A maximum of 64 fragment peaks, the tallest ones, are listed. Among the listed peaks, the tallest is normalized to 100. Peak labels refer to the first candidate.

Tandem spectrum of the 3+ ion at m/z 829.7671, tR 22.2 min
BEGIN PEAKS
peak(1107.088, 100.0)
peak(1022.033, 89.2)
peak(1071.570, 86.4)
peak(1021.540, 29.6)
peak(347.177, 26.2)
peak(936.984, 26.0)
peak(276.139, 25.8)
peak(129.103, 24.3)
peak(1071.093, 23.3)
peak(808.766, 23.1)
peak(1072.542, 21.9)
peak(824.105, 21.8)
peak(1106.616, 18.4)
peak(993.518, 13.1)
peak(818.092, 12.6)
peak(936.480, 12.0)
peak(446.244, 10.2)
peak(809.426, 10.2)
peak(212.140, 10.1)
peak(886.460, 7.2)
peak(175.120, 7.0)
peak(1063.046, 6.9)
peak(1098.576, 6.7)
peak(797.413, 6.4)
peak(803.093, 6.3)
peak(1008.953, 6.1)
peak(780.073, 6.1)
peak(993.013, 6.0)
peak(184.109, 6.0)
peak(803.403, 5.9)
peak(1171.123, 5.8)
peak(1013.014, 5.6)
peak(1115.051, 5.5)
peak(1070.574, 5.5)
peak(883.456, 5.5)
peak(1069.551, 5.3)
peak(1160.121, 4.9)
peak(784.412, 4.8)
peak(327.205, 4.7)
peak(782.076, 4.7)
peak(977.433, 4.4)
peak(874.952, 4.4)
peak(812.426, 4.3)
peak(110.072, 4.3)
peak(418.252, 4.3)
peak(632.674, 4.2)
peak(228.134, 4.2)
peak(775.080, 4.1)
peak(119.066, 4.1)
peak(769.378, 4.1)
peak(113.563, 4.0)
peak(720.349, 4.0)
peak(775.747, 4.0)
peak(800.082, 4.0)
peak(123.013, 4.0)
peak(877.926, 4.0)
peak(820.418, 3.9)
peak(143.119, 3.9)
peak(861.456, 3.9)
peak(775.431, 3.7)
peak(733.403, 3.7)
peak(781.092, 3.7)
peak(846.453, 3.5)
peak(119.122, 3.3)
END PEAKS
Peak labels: 175.120 y1+; 733.403 y6+; 861.456 y7+; 1069.551 y9+; 936.480 y16++; 993.013 y17++; 1021.540 y18++; 276.139 b2+; 347.177 b3+; 446.244 b4+; 1013.014 y18-NH3++; 212.140 b2-CH4SO+; 418.252 a4+; 824.105 parent-NH3+++; 228.134 internal AVG; 110.072 imm. H; 936.984 y16++ isotope; 993.518 y17++ isotope
Putative IDs:
* M[Oxidation]KAVGITDTTLRDAHQSLWATR (high)
Modifications: oxidation on M1
Calculated mass: 2486.2700 Da
Mass error: +3.8 ppm
Explained intensity: 27%
Bond coverage: 9 of 21
Protein: Acetyl-CoA carboxylase (DEACI_2500, A0A8S0WGS3)
Precursor neutral mass: 2486.279 Da

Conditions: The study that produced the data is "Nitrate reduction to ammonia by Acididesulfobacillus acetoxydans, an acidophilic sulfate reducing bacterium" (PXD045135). Species sampled: Acididesulfobacillus acetoxydans. Experimental condition: strain: DSM 29876; material: cells; medium: anoxic basal medium with glycerol and yeast extract; time: mid-exponential phase; treatment: sulfate as electron acceptor (20 mM sulfate). Cleaved with trypsin. The instrument was Orbitrap Exploris 480, and the fragmentation method was HCD.